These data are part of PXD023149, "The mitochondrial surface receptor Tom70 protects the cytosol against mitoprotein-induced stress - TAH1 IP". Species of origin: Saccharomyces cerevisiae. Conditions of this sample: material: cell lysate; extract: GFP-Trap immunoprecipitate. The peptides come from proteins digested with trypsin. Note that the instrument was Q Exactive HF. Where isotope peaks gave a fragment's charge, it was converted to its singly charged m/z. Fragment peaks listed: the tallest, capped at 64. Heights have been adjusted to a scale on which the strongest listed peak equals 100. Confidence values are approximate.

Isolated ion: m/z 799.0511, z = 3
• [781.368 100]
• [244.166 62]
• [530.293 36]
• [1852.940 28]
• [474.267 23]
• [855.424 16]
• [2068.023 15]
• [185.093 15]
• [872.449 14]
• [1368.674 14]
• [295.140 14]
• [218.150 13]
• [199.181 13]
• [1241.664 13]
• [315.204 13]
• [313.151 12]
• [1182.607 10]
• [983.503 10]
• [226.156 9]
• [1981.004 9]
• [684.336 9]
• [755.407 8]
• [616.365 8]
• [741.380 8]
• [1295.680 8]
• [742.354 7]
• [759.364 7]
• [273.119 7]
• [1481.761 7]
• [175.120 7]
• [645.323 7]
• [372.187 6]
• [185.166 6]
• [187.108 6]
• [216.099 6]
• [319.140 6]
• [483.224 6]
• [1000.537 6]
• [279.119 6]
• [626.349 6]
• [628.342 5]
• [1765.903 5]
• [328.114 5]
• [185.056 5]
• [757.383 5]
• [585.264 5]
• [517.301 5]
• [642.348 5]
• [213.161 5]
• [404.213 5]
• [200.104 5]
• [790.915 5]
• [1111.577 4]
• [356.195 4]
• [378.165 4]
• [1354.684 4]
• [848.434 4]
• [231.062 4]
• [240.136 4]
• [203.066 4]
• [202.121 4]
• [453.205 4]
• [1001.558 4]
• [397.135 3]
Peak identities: 185.09 internal PS | 185.17 internal VL-CO | 200.10 internal QA | 203.07 a(2) | 213.16 internal VL | 216.10 internal SQ | 226.16 y(2)-H2O | 231.06 b(2) | 240.14 internal Q[Ammonia-loss]K | 244.17 y(2) | 273.12 internal SAN | 295.14 internal PSQ-H2O | 313.15 internal PSQ | 315.20 y(3) | 328.11 b(3) | 372.19 internal SANV | 397.14 b(4)-H2O | 530.29 y(5) | 585.26 internal PSQSAN | 645.32 y(6) | 741.38 y(14)^2 | 759.36 y(7) | 790.92 y(15)^2 | 855.42 y(8)-NH3 | 872.45 y(8) | 983.50 y(9)-NH3 | 1000.54 y(9) | 1111.58 y(10) | 1182.61 y(11) | 1368.67 y(13) | 1481.76 y(14) | 1765.90 y(17) | 1852.94 y(18) | 1981.00 y(19) | 2068.02 y(20)
Rank 1: DDPSQSANVLGEAQ[Ammonia-loss]KLNDSQAPK
Est. probability: 75%
Alternatives: nothing close